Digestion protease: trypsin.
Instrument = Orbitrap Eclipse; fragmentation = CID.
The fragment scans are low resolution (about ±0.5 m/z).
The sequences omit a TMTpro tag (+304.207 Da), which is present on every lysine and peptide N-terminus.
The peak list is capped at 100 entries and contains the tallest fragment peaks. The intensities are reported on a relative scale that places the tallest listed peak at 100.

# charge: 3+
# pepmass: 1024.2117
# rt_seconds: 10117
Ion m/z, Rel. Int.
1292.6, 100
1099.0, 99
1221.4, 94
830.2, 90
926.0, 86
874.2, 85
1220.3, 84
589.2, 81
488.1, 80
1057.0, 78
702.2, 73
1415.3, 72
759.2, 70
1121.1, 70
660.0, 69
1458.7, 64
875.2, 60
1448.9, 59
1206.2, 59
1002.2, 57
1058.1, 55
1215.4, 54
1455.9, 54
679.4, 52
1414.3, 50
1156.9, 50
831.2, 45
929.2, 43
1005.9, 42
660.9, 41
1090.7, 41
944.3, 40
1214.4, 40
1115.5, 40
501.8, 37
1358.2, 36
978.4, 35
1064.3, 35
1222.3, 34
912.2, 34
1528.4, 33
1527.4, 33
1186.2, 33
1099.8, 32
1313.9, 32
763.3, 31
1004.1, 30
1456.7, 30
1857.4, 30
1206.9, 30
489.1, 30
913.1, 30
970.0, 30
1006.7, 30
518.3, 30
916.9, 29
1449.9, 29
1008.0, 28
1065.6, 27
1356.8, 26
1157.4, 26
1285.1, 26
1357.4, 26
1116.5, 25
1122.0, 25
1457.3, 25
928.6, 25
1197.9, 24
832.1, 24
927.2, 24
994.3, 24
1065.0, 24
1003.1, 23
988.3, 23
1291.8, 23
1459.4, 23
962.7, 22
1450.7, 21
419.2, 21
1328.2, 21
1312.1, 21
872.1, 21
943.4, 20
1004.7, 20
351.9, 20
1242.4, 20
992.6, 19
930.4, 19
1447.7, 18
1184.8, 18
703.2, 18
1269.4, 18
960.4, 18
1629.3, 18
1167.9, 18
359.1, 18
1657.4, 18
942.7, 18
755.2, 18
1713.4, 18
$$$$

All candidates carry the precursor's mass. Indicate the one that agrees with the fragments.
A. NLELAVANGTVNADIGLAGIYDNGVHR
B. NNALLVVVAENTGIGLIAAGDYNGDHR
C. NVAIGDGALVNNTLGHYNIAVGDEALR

The answer is NVAIGDGALVNNTLGHYNIAVGDEALR, option C.

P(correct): 0.99
Identified fragments: y3 at 359.1; b1 at 419.2; y4 at 488.1; y4 iso1 at 489.1; b2 at 518.3; b3 at 589.2; y6 at 660.0; y12 2+ at 679.4; b4 at 702.2; b4 iso1 at 703.2; y14-H2O 2+ at 755.2; y7 or b5 at 759.2; b13-H2O 2+ at 763.3; y8 at 830.2; y8 iso1 at 831.2; y16 2+ at 872.1; b6 at 874.2; b6 iso1 at 875.2; b16-H2O 2+ at 916.9; b16 2+ at 926.0; y17 2+ at 929.2; y9 at 943.4; y18 2+ at 978.4; b8 at 1002.2; b8 iso1 at 1003.1; b18 2+ at 1064.3; y21 2+ at 1099.0; b9 at 1115.5; b9 iso1 at 1116.5; b19 2+ at 1121.1; y22 2+ or b20 2+ at 1156.9; y23 2+ at 1184.8; b21 2+ at 1206.2; b10 at 1214.4; y11 at 1220.3; b23 2+ at 1292.6; b24 2+ at 1356.8; y12 at 1357.4; y13 at 1414.3; b26 2+ at 1448.9; y14 at 1527.4; y14 iso1 at 1528.4